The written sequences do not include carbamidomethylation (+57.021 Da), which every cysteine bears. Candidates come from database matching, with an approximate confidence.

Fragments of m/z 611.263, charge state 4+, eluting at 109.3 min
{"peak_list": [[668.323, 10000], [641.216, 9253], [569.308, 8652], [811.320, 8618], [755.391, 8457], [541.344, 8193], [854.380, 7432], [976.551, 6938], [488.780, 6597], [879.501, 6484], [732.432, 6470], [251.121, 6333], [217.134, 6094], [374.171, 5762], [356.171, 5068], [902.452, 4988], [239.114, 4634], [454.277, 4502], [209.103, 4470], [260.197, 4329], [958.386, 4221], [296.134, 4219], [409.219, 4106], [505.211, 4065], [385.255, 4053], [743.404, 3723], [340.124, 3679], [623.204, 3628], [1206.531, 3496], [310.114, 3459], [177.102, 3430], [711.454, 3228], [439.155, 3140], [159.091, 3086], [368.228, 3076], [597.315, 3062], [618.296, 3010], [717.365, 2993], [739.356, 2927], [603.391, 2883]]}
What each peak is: 641.216 b6 | 569.308 y5 | 811.320 b8 | 755.391 y6 | 902.452 y7 | 454.277 y4 | 260.197 y2 | 958.386 b9 | 340.124 b3 | 623.204 b6-H2O | 1206.531 y10 | 310.114 int(N[Deamidated]GH) | 439.155 int(DHAD) | 159.091 immonium W
Peptide call: SDHADDIGFMFGSCFWN[Deamidated]GHIK (confidence 99%)
Modified residues: deamidation on N17; Elemental formula: C109H148N28O33S2; Calculated monoisotopic mass: 2441.0205 Da; Intensity explained: 36%; Cleavages seen: 10 of 20; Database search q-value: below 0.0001

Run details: The sample is from Salmo salar. The sample: material: blood plasma. Peptides were generated by digestion with trypsin. The peptides were measured on Q Exactive.